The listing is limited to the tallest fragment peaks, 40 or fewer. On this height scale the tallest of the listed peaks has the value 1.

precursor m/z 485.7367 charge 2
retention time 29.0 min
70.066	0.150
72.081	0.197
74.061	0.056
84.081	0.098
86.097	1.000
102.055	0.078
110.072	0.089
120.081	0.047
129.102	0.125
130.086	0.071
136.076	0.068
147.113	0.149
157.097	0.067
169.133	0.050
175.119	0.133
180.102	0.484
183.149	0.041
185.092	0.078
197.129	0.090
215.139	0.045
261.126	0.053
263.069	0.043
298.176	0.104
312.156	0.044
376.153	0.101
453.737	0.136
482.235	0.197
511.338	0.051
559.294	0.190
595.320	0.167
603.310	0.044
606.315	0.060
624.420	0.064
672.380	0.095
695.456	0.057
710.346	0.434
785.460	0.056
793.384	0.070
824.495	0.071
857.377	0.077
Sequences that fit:
#1 LM[Oxidation]DLGSYR	99%
Modified residues: oxidation on M2 | Elemental formula: C41H67N11O14S | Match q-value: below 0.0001 | Protein match: Small ribosomal subunit protein uS13 (rpsM, A1B050) | Taxon: Paracoccus denitrificans | Observed mass: 969.459 Da
Fragment matches: 175.119 y1, 482.235 y4, 595.320 y5, 710.346 y6, 857.377 y7, 261.126 b2, 376.153 b3, 793.384 y7-CH4SO, 197.129 b2-CH4SO, 312.156 b3-CH4SO, 453.737 precursor-CH4SO(2+), 263.069 internal M[Oxidation]D, 86.097 imm(L/I), 136.076 imm(Y)

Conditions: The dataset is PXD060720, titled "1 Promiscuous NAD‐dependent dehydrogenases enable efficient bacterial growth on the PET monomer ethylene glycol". Sample from Paracoccus denitrificans SD1. The sample: material: cells. Digestion protease: trypsin. Fragmentation: HCD; instrument: Orbitrap Exploris 480.